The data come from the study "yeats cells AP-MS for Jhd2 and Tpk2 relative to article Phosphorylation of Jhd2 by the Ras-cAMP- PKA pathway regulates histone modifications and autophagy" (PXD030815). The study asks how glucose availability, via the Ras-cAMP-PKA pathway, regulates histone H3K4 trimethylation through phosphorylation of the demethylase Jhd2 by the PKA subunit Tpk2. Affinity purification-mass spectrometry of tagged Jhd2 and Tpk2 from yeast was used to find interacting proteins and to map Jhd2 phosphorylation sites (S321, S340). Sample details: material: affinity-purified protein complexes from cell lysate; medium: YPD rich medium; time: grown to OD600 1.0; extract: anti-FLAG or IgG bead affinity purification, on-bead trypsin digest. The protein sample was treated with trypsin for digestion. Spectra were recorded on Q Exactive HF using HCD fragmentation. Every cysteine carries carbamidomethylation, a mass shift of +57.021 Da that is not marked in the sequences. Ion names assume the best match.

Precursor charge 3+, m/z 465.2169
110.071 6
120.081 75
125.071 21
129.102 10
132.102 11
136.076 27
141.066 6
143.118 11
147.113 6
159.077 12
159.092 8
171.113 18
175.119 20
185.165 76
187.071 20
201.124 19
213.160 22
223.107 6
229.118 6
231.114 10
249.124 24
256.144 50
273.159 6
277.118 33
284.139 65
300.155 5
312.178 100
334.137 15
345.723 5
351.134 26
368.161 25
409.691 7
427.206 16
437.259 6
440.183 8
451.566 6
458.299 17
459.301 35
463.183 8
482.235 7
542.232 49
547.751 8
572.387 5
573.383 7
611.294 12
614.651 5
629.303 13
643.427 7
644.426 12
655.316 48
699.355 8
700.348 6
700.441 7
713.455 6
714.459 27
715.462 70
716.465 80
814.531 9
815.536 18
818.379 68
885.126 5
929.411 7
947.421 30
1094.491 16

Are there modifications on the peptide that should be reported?
Modifications to report: none.

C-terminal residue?
R, that is, arginine.

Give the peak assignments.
{"175.119": "y1 +R", "312.178": "y2 +H", "427.206": "y3 +D", "542.232": "y4 +D", "655.316": "y5 +I", "818.379": "y6 +Y", "409.691": "y6++", "947.421": "y7 +E", "1094.491": "y8 +F", "547.751": "y8++", "171.113": "b2 +IG", "300.155": "b3 +E", "929.411": "y7-H2O", "143.118": "a2", "334.137": "internal-GEF", "440.183": "internal-FEY", "463.183": "internal-GEFE", "110.071": "imm(H)", "120.081": "imm(F)", "136.076": "imm(Y)"}

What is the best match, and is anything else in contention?
IGEFEYIDDHR
Confidence in the match: 99%

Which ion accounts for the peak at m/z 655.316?
The peak at m/z 655.316 is y5: the last 5 residues (IDDHR), charge 1+.